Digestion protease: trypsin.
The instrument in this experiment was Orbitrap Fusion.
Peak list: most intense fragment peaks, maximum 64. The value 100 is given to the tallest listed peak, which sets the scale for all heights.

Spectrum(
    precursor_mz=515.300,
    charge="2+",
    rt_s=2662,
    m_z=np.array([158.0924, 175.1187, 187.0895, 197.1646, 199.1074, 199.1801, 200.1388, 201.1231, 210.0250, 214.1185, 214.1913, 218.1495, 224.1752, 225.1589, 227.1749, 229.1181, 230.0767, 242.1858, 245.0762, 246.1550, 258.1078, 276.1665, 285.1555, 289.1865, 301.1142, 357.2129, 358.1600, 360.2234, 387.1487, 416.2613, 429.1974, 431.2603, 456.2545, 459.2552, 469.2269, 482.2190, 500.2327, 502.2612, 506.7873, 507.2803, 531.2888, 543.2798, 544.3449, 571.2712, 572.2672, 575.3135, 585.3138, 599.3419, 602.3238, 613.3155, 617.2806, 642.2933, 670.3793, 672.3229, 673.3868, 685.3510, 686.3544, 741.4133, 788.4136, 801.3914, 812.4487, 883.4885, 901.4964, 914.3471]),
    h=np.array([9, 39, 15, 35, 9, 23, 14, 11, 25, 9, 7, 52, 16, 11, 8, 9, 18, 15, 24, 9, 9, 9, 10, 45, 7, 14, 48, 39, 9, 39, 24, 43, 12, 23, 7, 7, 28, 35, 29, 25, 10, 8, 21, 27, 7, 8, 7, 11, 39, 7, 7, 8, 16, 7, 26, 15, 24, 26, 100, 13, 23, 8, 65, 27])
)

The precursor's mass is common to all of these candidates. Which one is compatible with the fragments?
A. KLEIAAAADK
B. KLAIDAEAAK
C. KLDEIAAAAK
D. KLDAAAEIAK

It is C, KLDEIAAAAK. b and y ions matched in the spectrum: 4 for A, 8 for B, 15 for C and 8 for D.

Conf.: 0.99
Ion assignments: y2-H2O = 200.1388, y2-NH3 = 201.1231, internal-AAA = 214.1185, a2 = 214.1913, y2 = 218.1495, b2-H2O = 224.1752, b2-NH3 = 225.1589, internal-LD = 229.1181, b2 = 242.1858, internal-DE = 245.0762, internal-AAAA = 285.1555, y3 = 289.1865, b3 = 357.2129, internal-LDE = 358.1600, y4 = 360.2234, internal-DEIA = 429.1974, y5 = 431.2603, b4-NH3 = 469.2269, p-NH3(2+) = 506.7873, y6 = 544.3449, b5 = 599.3419, b6 = 670.3793, y7 = 673.3868, b7 = 741.4133, y8 = 788.4136, b8 = 812.4487, b9 = 883.4885, y9 = 901.4964